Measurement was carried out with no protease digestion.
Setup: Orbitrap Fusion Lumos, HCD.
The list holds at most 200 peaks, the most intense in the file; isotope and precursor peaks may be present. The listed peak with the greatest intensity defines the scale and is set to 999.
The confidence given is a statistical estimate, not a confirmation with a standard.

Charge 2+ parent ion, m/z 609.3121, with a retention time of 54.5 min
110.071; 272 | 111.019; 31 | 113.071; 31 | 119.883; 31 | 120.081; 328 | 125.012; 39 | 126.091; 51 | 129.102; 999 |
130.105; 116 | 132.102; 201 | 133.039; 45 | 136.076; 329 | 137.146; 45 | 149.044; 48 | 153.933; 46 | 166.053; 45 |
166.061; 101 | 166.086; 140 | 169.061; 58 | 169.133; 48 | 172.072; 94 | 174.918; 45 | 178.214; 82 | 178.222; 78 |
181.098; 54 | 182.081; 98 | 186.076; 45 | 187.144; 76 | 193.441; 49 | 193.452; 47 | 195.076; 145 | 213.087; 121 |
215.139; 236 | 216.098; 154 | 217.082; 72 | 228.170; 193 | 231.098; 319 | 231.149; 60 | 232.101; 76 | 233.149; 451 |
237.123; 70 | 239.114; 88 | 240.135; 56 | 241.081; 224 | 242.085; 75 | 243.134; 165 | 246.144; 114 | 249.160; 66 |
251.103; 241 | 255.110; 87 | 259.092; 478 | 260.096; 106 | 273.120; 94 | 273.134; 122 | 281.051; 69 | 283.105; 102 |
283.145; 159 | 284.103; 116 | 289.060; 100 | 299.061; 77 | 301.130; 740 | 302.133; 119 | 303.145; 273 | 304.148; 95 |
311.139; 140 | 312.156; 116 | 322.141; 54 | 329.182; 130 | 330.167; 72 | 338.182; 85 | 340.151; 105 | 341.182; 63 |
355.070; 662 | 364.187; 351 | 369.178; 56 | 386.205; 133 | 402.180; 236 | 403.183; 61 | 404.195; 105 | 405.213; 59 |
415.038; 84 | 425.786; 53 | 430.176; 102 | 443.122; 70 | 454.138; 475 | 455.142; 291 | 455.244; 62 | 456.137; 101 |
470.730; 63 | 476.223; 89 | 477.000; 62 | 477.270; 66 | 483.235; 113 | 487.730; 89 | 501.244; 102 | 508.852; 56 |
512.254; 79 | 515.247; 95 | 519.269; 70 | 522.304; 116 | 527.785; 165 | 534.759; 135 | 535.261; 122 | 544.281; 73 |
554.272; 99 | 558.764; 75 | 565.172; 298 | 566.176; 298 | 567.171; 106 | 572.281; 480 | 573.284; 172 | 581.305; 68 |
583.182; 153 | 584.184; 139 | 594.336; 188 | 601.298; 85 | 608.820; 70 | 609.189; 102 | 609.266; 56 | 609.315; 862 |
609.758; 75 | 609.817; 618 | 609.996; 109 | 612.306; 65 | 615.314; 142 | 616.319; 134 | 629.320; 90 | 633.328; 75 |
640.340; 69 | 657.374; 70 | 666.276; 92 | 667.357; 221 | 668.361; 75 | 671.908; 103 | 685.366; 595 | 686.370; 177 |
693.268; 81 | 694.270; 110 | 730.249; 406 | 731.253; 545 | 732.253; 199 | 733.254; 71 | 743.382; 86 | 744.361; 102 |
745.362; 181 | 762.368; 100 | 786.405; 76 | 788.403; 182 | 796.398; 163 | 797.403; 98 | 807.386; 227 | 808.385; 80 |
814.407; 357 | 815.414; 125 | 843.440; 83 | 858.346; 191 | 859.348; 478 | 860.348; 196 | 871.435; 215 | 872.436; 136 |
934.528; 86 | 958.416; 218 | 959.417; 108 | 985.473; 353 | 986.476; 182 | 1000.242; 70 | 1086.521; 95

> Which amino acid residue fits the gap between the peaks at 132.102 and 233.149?
The residue matching the gap of 101.047 is threonine (T), residue mass 101.048.

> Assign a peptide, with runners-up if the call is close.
{"YHTVAIEGNTL": "99%"}

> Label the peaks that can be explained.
{"110.071": "imm(H)", "132.102": "y1", "136.076": "imm(Y)", "215.139": "y2-H2O", "233.149": "y2", "255.110": "int GNT-H2O", "273.120": "int GNT", "273.134": "a2", "301.130": "b2", "302.133": "b2 13C", "329.182": "y3-H2O", "330.167": "y3-NH3", "338.182": "int HTV", "386.205": "y4-H2O", "402.180": "b3", "403.183": "b3 13C", "483.235": "b4-H2O", "501.244": "b4", "515.247": "y5-H2O", "519.269": "y10-NH3++", "527.785": "y10++", "534.759": "b10-H2O++", "535.261": "b10-H2O++ 13C", "554.272": "b5-H2O", "572.281": "b5", "573.284": "b5 13C", "609.315": "p++", "609.817": "p++ 13C", "629.320": "y6-NH3", "657.374": "a6", "667.357": "b6-H2O", "668.361": "b6-H2O 13C", "685.366": "b6", "686.370": "b6 13C", "796.398": "b7-H2O", "797.403": "b7-H2O 13C", "814.407": "b7", "815.414": "b7 13C", "843.440": "a8", "871.435": "b8", "872.436": "b8 13C", "985.473": "b9", "986.476": "b9 13C", "1086.521": "b10"}